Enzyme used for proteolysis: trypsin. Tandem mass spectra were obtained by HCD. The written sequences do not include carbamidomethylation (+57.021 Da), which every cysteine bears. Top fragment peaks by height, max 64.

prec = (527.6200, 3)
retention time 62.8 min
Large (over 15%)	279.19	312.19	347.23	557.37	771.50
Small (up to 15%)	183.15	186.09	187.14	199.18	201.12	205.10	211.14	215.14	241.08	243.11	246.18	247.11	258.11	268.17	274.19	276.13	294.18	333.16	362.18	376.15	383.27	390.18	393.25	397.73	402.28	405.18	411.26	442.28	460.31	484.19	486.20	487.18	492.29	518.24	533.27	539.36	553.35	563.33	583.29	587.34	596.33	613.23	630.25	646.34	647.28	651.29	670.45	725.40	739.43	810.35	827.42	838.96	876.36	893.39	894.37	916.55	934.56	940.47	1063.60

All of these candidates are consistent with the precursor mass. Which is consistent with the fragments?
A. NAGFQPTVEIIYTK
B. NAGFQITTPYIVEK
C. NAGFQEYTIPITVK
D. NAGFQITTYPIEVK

C = NAGFQEYTIPITVK. Matched b and y fragment ions: 6 for A, 6 for B, 15 for C and 7 for D.

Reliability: 99%
Ion assignments: 183.15: internal-IP-CO; 186.09: b2; 187.14: internal-TI-CO; 201.12: internal-TV; 205.10: internal-GF; 211.14: internal-IP; 215.14: internal-TI; 243.11: b3; 246.18: y2; 258.11: internal-QE; 276.13: internal-FQ; 279.19: y5 2+; 294.18: internal-TIP-H2O; 312.19: internal-TIP; 333.16: internal-GFQ; 347.23: y3; 362.18: a4; 390.18: b4; 405.18: internal-FQE; 411.26: internal-PITV; 460.31: y4; 518.24: b5; 539.36: y5-H2O; 557.37: y5; 630.25: b6-NH3; 647.28: b6; 670.45: y6; 771.50: y7; 810.35: b7; 893.39: b8-H2O; 894.37: b8-NH3; 916.55: y8-H2O; 934.56: y8; 1063.60: y9